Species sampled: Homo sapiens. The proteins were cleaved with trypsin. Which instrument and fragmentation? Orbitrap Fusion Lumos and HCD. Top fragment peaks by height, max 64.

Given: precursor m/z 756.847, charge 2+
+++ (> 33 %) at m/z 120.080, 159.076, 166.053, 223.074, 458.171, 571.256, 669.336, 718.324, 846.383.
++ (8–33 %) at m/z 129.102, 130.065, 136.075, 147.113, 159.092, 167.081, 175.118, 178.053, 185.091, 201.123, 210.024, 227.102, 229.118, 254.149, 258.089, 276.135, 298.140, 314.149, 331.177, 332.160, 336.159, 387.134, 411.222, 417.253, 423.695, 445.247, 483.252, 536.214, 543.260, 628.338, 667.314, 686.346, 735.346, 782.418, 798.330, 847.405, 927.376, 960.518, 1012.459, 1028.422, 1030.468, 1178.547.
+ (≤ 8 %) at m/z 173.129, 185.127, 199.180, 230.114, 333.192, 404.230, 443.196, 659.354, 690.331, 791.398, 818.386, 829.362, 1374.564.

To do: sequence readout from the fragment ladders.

The precursor, m/z 756.847 with charge state 2+, has neutral mass 1511.679 Da.

The y series goes from the C-terminus, and its starting value is water plus a proton (19.018):
y1 166.053: +147.035 = M(+15.99)
y2 223.074: +57.021 = G
y3 336.159: +113.085 = L/I
y? 667.314: +331.155 = residues left unassigned
The gap from the last y ion to the whole peptide (MH+) is 845.37, which corresponds to residues left unassigned

b series from the N-terminal end, starting value H+ (1.007):
b2 258.089: +257.082 = a gap consistent with C(+57.02) + P, or E + Q
b3 387.134: +129.045 = E
b4 458.171: +71.037 = A
b5 571.256: +113.085 = L/I
b6 718.324: +147.068 = F
b7 846.383: +128.059 = Q
b9 1030.468: +184.085 = a gap consistent with P + S

b 1030.468 plus y 336.159 differs from the neutral mass plus two protons by 147.07 = F

The steps fix [gap 257.082]EALFQ[gap 184.085]FLGM[+15.9949], where a mass stands for residues that they leave open. Read L as L or I.

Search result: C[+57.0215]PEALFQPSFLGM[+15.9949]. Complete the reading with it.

257.082 Da is C[+57.0215]P, whose residues add up to 257.083.
184.085 Da is PS, whose residues add up to 184.085.
Calculated mass 1511.679 Da; observed 1511.679 Da.

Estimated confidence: 0.99
Marked peaks: 166.053 is y1, 223.074 is y2, 336.159 is y3, 667.314 is y6, 258.089 is b2, 387.134 is b3, 458.171 is b4, 571.256 is b5, 718.324 is b6, 846.383 is b7, 1030.468 is b9, 159.076 is y2-CH4SO, 829.362 is b7-NH3, 1012.459 is b9-H2O, 543.260 is a5, 690.331 is a6, 818.386 is a7, 167.081 is int PS-H2O, 185.091 is int PS, 185.127 is int AL, 227.102 is int PE, 276.135 is int FQ, 298.140 is int PEA, 314.149 is int PSF-H2O, 332.160 is int PSF, 411.222 is int PEAL, 445.247 is int PSFL, 120.080 is immonium F